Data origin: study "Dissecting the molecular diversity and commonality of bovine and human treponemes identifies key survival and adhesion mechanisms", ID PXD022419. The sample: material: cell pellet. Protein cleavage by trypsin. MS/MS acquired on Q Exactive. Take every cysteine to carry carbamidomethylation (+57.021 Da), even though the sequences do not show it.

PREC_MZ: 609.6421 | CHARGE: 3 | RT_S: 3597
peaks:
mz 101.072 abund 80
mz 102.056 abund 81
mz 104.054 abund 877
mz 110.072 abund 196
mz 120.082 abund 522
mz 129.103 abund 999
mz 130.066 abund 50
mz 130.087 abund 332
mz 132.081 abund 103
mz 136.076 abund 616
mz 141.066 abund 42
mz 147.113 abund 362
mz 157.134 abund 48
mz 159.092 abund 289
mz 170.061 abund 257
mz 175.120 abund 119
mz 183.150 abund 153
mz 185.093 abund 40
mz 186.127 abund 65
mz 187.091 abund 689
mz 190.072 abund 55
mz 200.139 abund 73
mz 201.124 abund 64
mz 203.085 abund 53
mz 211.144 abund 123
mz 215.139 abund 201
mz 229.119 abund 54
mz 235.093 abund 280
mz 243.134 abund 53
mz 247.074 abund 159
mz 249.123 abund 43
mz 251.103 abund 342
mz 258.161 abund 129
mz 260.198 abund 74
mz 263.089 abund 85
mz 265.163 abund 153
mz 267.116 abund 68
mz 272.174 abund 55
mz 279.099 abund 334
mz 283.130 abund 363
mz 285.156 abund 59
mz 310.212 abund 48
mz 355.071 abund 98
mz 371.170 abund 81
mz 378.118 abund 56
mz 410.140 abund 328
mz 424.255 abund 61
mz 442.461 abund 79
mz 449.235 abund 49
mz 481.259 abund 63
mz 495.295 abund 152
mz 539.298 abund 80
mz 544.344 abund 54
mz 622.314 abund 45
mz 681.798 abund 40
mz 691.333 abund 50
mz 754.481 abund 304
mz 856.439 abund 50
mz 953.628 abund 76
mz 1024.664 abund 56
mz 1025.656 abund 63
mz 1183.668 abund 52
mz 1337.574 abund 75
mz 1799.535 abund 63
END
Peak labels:
m/z 104.054: M immonium
m/z 129.103: y1-H2O+
m/z 130.087: y1-NH3+
m/z 136.076: Y immonium
m/z 147.113: y1+
m/z 235.093: a2+
m/z 260.198: y2+
m/z 263.089: b2+
m/z 285.156: int. VNA
m/z 310.212: int. PIV
m/z 378.118: b3+
m/z 410.140: int. MDY
m/z 424.255: int. PIVN
m/z 495.295: int. PIVNA
m/z 544.344: y5+
m/z 754.481: y7+
m/z 953.628: y9+
m/z 1024.664: y10+
Assignment: MMDYMMAAKPIVNAIK
Conf.: very high, 99%
Runners-up: none
Calculated mass: 1825.8963 Da | Mass error: +4.5 ppm | Matched intensity: 45% | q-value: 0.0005 | Neutral mass: 1825.904 Da